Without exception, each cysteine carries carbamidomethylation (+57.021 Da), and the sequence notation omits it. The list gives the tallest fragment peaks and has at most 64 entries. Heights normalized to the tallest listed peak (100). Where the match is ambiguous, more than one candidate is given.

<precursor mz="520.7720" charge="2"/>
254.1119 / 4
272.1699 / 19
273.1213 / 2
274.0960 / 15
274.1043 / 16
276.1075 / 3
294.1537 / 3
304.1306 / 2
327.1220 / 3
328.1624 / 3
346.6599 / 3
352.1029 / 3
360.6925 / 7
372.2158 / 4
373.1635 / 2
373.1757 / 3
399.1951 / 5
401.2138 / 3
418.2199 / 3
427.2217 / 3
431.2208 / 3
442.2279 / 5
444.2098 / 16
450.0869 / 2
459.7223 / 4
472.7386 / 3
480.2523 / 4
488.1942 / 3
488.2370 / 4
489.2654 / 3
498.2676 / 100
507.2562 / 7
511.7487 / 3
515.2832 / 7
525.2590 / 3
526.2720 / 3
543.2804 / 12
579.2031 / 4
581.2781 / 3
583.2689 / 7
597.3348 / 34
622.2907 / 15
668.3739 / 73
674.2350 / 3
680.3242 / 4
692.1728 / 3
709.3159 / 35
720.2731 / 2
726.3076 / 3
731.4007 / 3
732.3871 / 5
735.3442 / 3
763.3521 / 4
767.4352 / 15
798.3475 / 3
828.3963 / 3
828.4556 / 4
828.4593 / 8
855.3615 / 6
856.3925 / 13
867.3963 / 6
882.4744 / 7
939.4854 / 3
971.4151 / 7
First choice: TGDVAVPEPR
Confidence in the match: confident
Monoisotopic mass: 1039.5298 Da; Explained intensity: 56%; Backbone bonds with an ion: 8 of 9; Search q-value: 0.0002; Peptide ends: one end was not made by the enzyme; Residues the ladder does not order: P9-R10
Ion assignments: 272.1699 = y2 +PR, 401.2138 = y3 +E, 498.2676 = y4 +P, 597.3348 = y5 +V, 668.3739 = y6 +A, 767.4352 = y7 +V, 882.4744 = y8 +D, 939.4854 = y9 +G, 274.1043 = b3 +TGD, 373.1757 = b4 +V, 444.2098 = b5 +A, 543.2804 = b6 +V, 480.2523 = y4-18, 525.2590 = b6-18, 515.2832 = a6

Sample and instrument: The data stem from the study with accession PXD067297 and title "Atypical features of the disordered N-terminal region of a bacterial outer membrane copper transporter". Organism of origin: Caulobacter vibrioides NA1000. Sample details: strain: NA1000; medium: PYE. Proteins were subjected to digestion with trypsin. Instrument of acquisition: timsTOF Pro.